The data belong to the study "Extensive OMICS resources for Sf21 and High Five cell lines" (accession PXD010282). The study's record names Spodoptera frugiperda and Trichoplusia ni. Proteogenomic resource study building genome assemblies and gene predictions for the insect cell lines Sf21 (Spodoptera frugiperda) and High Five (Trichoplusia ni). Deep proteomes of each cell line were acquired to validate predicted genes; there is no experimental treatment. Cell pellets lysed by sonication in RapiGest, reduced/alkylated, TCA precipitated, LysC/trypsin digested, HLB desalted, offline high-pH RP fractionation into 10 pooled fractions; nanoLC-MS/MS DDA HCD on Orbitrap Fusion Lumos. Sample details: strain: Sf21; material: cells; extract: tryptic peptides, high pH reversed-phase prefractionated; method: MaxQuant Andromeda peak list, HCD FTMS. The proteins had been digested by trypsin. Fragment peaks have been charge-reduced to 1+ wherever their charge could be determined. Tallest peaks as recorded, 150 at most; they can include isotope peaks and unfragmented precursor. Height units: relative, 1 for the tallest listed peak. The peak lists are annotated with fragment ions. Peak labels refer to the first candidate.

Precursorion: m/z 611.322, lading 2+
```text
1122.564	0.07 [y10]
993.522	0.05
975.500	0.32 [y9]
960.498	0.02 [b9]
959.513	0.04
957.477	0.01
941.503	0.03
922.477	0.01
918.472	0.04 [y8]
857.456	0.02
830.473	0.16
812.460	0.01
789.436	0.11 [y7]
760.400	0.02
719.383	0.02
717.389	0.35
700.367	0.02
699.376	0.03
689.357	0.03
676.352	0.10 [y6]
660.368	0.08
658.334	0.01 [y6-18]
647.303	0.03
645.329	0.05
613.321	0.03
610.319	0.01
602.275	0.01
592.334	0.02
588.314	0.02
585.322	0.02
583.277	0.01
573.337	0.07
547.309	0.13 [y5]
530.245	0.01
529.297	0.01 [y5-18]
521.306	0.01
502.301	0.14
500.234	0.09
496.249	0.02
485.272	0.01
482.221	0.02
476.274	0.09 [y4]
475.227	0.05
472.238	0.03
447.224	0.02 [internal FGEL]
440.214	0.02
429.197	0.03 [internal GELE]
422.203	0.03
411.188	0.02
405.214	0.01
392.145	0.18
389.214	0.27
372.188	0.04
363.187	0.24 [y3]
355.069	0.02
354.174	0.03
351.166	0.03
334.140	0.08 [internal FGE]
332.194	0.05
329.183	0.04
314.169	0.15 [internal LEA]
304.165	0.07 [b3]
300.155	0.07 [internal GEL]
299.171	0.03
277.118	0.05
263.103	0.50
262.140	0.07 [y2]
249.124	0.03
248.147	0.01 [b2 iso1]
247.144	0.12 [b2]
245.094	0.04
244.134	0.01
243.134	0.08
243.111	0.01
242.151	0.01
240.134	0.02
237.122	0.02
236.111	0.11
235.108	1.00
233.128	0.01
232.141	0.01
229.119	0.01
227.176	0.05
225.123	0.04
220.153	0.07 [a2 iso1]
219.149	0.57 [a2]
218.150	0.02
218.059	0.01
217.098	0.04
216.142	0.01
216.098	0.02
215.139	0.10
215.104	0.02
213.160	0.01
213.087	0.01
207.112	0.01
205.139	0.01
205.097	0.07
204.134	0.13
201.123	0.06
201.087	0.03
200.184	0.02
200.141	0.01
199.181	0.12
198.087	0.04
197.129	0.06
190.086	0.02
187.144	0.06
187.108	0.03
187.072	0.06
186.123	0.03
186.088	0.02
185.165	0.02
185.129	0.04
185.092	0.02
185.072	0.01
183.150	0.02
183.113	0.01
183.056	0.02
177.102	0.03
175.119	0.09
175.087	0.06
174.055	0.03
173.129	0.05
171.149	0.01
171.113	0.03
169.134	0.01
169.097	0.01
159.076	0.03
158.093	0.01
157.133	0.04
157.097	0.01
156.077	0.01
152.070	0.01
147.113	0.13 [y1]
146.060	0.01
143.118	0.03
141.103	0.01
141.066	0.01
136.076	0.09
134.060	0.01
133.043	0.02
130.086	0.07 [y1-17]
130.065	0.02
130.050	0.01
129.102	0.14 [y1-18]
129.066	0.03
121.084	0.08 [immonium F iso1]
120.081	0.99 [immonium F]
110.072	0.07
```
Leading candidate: VFGELEAITDK
P(correct): 99%
Modifications: none | Formula: C55H88N12O19 | Theoretical neutral mass: 1220.6289 Da | Intensity explained: 38% | Cleavages seen: 10 of 10 | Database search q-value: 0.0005